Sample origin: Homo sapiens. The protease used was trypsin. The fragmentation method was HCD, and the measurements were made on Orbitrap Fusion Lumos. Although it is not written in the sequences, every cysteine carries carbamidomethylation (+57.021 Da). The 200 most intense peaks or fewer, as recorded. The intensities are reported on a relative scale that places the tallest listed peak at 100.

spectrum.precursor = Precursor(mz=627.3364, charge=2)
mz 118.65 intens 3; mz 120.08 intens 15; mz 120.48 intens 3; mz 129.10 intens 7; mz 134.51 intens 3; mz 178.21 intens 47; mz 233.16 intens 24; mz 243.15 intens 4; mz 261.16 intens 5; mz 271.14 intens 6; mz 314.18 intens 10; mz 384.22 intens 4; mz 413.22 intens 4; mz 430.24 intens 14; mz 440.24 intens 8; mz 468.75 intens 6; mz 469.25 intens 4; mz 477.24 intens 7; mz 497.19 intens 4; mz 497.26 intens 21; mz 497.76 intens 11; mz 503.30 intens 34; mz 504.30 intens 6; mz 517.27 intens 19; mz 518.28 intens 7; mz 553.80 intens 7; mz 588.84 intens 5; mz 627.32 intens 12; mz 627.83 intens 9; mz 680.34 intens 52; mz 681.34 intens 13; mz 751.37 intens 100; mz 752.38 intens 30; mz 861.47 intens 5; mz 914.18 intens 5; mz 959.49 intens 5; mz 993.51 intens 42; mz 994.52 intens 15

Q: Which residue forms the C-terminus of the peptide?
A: Arginine, i.e. R.

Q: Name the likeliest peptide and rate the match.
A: {"FLK(gg)AYSPASR": "99%"}

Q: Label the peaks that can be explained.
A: 120.08 Imm-F, 233.16 a_2, 243.15 b_2-H2O, 261.16 b_2, 314.18 int K(gg)A, 413.22 y_4-NH3, 430.24 y_4, 477.24 int K(gg)AY, 497.26 y_8++, 497.76 y_8++ 13C, 503.30 b_3, 517.27 y_5, 518.28 y_5 13C, 553.80 y_9++, 680.34 y_6, 681.34 y_6 13C, 751.37 y_7, 752.38 y_7 13C, 993.51 y_8, 994.52 y_8 13C

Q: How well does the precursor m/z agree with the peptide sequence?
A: With a calculated m/z of 627.3355, the error comes to +1.5 ppm.

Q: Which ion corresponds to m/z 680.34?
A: The annotation at m/z 680.34 is y_6, which stands for the last 6 residues (YSPASR), charge 1+.

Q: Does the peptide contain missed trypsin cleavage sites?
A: None present.